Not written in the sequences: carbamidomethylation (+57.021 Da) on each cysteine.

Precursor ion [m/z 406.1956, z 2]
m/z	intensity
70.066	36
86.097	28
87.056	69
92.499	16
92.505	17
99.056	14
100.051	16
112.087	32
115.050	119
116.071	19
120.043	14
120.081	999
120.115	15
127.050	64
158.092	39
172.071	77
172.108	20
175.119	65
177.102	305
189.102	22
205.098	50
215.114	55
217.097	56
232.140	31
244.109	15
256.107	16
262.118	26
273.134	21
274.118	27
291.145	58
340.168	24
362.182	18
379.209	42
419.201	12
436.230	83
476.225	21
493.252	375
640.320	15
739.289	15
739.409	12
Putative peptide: NGGFGFGR, 0.75; NGFGGFGR, 0.20
The peaks leave doubt about the order of one residue pair.
Fragment annotation (first sequence): 87.06 a1, 112.09 immonium R-NH3, 115.05 internal GG, 120.08 immonium F, 158.09 y1-NH3, 172.07 b2, 175.12 y1, 177.10 internal GF-CO, 205.10 internal GF, 215.11 y2-NH3, 232.14 y2, 262.12 internal GGF, 362.18 y3-NH3, 379.21 y3, 419.20 y4-NH3, 436.23 y4, 640.32 y6

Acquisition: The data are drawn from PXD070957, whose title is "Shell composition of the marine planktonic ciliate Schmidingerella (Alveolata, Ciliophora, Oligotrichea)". Sample conditions: organism: Schmidingerella; strain: SPMC 176; material: shells; medium: artificial seawater with f/2 medium, fed Heterocapsa triquetra and Isochrysis galbana; extract: elastase digest. MS instrument: Q Exactive | fragmentation: HCD.